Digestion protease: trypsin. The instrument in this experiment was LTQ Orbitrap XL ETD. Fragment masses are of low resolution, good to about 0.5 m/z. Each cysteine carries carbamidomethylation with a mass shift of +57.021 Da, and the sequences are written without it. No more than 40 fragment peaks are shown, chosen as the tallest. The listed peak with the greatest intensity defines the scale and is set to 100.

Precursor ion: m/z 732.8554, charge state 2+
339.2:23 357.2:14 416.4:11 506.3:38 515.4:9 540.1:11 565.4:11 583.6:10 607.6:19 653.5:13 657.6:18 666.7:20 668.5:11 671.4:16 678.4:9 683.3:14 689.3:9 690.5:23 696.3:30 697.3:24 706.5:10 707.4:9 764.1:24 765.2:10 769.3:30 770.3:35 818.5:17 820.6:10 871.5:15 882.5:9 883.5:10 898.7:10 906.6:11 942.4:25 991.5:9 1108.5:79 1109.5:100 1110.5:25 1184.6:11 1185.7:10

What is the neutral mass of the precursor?
By the relation M = (m/z − 1.00728) × 2, M is 1463.696 Da.

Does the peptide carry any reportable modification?
No, none.

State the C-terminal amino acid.
D = aspartate.

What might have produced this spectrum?
GLSVPELTQQMFD
Assignment confidence: 0.99

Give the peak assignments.
339.2 -> b4-H2O | 357.2 -> b4 | 540.1 -> y4 | 565.4 -> b6-H2O | 678.4 -> b7-H2O | 696.3 -> b7 | 769.3 -> y6 | 882.5 -> y7 | 1108.5 -> y9 | 1184.6 -> b11 | 1185.7 -> b11 isotope

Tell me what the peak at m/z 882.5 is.
The m/z 882.5 peak is y7, meaning the last 7 residues (LTQQMFD), charge 1+.

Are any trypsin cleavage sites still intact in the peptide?
No missed cleavages.

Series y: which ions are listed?
y4, y6, y7 and y9.

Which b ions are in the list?
b4, b7 and b11.